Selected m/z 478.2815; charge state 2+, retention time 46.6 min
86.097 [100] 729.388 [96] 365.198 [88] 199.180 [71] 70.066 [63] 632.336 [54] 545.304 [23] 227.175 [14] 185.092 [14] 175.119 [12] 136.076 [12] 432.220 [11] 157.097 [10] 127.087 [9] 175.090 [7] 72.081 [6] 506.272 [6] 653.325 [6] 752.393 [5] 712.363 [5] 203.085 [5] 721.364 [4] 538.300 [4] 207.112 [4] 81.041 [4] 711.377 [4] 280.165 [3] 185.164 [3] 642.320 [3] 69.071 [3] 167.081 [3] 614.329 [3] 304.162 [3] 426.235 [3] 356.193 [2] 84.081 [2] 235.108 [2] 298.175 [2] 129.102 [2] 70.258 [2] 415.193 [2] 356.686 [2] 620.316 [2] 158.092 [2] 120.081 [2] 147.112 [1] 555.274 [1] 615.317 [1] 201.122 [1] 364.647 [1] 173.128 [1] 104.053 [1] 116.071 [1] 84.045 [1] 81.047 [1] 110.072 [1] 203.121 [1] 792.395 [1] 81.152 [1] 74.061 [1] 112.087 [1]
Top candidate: IIPSIQER
Estimated probability: 99%
Molecular formula: C42H74N12O13 | Calculated monoisotopic mass: 954.5498 Da | Mass error: -1.4 ppm | Matched intensity: 85% | From protein: Peptidyl-prolyl cis-trans isomerase (PBR_0550, D8DZT5) | Protein positions: 109-116 | Residues whose order the peaks leave open: none
Identified fragments: imm L/I at 86.10 | y(6) at 729.39 | y(6)++ at 365.20 | a(2) at 199.18 | imm P at 70.07 | y(5) at 632.34 | y(4) at 545.30 | b(2) at 227.18 | int(PS) at 185.09 | y(1) at 175.12 | y(3) at 432.22 | int(PS-CO) at 157.10 | y(6)-NH3 at 712.36 | y(6)-H2O at 711.38 | int(IPS-H2O) at 280.17 | int(PS-H2O) at 167.08 | y(5)-H2O at 614.33 | y(2) at 304.16 | int(PSIQ) at 426.24 | y(6)-H2O++ at 356.19 | int(IPS) at 298.18 | y(3)-NH3 at 415.19 | y(6)-NH3++ at 356.69 | y(1)-NH3 at 158.09 | int(PSIQE) at 555.27 | int(SI) at 201.12 | int(SI-CO) at 173.13 | imm E-H2O at 84.05 | imm R-NH3 at 112.09

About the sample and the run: In terms of species, the sample is from Segatella baroniae B14. For digestion, trypsin was used. For these measurements the instrument was Q Exactive HF and fragmentation was done by HCD.